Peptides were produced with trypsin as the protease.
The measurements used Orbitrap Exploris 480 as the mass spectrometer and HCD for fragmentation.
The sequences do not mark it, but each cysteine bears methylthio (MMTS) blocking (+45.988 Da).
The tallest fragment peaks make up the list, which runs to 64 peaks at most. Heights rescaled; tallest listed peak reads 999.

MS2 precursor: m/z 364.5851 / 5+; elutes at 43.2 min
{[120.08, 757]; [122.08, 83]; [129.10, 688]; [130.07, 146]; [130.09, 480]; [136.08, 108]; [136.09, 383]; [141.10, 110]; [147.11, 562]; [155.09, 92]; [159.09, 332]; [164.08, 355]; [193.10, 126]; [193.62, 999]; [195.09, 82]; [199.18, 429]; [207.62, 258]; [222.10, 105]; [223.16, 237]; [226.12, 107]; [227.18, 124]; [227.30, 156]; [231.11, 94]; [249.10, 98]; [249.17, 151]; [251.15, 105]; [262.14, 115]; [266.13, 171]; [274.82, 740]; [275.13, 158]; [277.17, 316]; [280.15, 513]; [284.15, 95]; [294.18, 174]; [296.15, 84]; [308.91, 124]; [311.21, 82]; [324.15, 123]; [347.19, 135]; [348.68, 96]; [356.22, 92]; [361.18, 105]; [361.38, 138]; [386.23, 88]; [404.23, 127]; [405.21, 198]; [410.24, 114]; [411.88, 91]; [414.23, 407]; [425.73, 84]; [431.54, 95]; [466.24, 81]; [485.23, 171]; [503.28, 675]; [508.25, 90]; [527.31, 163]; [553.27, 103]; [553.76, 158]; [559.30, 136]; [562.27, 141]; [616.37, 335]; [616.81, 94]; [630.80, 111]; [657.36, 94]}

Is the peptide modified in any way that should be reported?
Yes. Present: an acetaldehyde adduct on the N-terminus.

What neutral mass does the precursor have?
Computed: 1817.889 Da. Method: (m/z − 1.00728) × 5.

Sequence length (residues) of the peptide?
14 amino acid residues.

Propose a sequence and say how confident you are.
* (+26)-HIHIWHGSEHHQFK | 0.90

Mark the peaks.
120.08 = imm. F; 129.10 = y1-H2O; 147.11 = y1; 280.15 = y4²⁺; 130.09 = y1-NH3; 414.23 = b3; 136.09 = a1; 164.08 = b1; 159.09 = imm. W; 277.17 = b2; 207.62 = b3²⁺; 223.16 = internal IH-CO; 405.21 = y3-NH3; 294.18 = y2; 266.13 = internal HQ; 485.23 = y8²⁺; 527.31 = b4; 275.13 = internal HH; 553.76 = y9²⁺; 249.17 = a2; 562.27 = b9²⁺; 361.38 = precursor-NH3⁵⁺ iso1; 559.30 = y4; 404.23 = y3-H2O; 324.15 = internal WH; 630.80 = b10²⁺; 361.18 = precursor-NH3⁵⁺; 251.15 = internal IH; 553.27 = b9-H2O²⁺; 348.68 = y5²⁺; 284.15 = b6³⁺; 431.54 = y10³⁺; 386.23 = a3; 296.15 = internal WH-CO; 425.73 = b6²⁺; 195.09 = internal HG

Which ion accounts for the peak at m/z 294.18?
Peak m/z 294.18 -> y2: the last 2 residues (FK), charge 1+.

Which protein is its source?
Methylcrotonoyl-CoA carboxylase subunit alpha, mitochondrial (MCCA, Q42523), residues 624 to 637 (shared; other genes: 2).

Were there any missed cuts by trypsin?
No missed cleavages.